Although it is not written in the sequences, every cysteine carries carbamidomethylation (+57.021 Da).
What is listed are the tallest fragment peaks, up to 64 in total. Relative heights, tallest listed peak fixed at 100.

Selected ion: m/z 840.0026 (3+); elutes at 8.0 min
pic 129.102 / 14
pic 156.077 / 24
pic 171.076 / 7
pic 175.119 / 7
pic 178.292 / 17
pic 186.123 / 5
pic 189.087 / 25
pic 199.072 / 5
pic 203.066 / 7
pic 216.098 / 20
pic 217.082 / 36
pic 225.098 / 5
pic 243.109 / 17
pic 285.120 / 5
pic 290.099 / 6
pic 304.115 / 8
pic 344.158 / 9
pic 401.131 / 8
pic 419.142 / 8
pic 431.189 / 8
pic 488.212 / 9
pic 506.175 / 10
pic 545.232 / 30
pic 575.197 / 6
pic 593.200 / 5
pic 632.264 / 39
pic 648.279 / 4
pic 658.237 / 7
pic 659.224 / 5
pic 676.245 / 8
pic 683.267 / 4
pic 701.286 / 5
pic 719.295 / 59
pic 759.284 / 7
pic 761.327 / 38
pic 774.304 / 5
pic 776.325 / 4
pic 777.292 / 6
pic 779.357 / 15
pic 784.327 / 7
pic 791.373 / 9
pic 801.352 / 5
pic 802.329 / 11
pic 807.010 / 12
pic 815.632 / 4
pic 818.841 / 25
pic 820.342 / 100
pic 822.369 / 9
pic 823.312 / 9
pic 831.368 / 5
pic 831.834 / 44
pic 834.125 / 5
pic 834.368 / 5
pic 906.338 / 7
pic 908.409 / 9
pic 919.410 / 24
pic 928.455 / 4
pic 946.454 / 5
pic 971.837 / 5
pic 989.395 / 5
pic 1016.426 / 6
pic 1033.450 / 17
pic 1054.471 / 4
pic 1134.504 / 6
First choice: SESDSSTTEDSGSNTNVTSSGGSTSH
How sure: confident, 99%
Not ruled out: none
Mods: none
Intensity explained: 63%
Bonds covered: 17 of 25
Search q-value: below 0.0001
Organism: Mus musculus
Neutral mass: 2516.986 Da
What each peak is: y9 = 820.342, y8 = 719.295, y7 = 632.264, b2 = 217.082, y6 = 545.232, a2 = 189.087, y1 = 156.077, y10 = 919.410, y4^2 = 216.098, y11 = 1033.450, y2 = 243.109, y9-18 = 802.329, b5 = 506.175, y5 = 488.212, y3 = 344.158, b7-18 = 676.245, b4 = 419.142, y4 = 431.189, b3 = 304.115, b4-18 = 401.131, b9-18 = 906.338, int. SD = 203.066, y11-17 = 1016.426, b8-18 = 777.292, y12 = 1134.504, int. SDS = 290.099, b6-18 = 575.197, y2-18 = 225.098, b6 = 593.200, b2-18 = 199.072, y8-18 = 701.286

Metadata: Sample from Mus musculus. The study asks how the NMD endonuclease SMG6 acts in male germ cells and whether it links to the chromatoid body and the piRNA pathway. Testis lysates from adult mice were immunoprecipitated with anti-SMG6, anti-SMG7 or rabbit IgG control, and the bound proteins were identified by mass spectrometry. Adult mouse testis lysate in nondenaturing buffer; IP with anti-SMG6, anti-SMG7 or rabbit IgG on Dynabeads Protein G; washed; nanoLC (C18, 30 min gradient) Orbitrap MS with HCD data-dependent acquisition. Proteolysis was carried out with trypsin. Measured on LTQ Orbitrap Elite (HCD).